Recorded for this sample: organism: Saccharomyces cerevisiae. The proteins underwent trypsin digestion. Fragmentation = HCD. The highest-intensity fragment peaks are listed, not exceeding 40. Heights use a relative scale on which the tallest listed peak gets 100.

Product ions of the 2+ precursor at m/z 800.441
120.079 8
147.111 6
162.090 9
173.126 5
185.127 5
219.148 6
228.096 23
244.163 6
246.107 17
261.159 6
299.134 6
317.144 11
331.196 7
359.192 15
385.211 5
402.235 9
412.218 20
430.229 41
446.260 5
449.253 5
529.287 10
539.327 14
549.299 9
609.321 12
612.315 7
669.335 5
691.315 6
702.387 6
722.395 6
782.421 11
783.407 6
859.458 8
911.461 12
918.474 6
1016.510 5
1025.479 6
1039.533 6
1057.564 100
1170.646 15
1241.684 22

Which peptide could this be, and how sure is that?
#1 SSAIAIPTHLYGLEK, 99%

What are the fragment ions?
147.11 = y1; 185.13 = internal AI; 228.10 = b3-H2O; 246.11 = b3; 331.20 = a4; 359.19 = b4; 402.24 = a5; 412.22 = b5-H2O; 430.23 = b5; 446.26 = y4; 529.29 = y9++; 609.32 = y5; 612.32 = internal PTHLY; 669.34 = internal PTHLYG; 722.40 = y6; 859.46 = y7; 1057.56 = y9; 1170.65 = y10; 1241.68 = y11

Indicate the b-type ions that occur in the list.
b3, b4 and b5.

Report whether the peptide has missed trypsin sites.
Missed cleavages: none.

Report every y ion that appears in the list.
y1, y4, y5, y6, y7, y9, y10 and y11.